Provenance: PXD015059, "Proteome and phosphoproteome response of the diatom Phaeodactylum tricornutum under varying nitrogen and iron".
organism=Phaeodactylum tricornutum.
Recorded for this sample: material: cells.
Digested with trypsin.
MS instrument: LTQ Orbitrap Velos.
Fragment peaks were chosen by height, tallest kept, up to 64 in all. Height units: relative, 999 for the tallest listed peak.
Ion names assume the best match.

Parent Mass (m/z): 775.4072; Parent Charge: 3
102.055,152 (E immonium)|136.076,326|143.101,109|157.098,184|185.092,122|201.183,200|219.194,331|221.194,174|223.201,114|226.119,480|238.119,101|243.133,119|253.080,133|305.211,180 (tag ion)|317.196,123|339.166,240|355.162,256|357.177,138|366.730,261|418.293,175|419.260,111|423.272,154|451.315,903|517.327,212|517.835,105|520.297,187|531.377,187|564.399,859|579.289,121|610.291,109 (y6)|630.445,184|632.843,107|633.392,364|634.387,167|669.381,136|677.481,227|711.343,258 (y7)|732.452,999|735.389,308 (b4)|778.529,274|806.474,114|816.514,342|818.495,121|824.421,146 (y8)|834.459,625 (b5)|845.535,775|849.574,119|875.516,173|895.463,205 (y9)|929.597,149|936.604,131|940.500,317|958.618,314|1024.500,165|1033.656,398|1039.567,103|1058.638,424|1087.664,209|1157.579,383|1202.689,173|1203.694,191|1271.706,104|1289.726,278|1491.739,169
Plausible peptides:
1. (itraq8)-TSQNVPQELQALTSFSGGR 0.90
Calculated monoisotopic mass: 2323.2075 Da
Error: -3.3 ppm
Cleavages seen: 6 of 18
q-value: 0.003
From protein: RNA helicase (PHATRDRAFT_17862, B7FQS8)
Location: 499-517
Organism: Phaeodactylum tricornutum
Residues whose order the peaks leave open: T1-N4, P6-Q10, S14-R19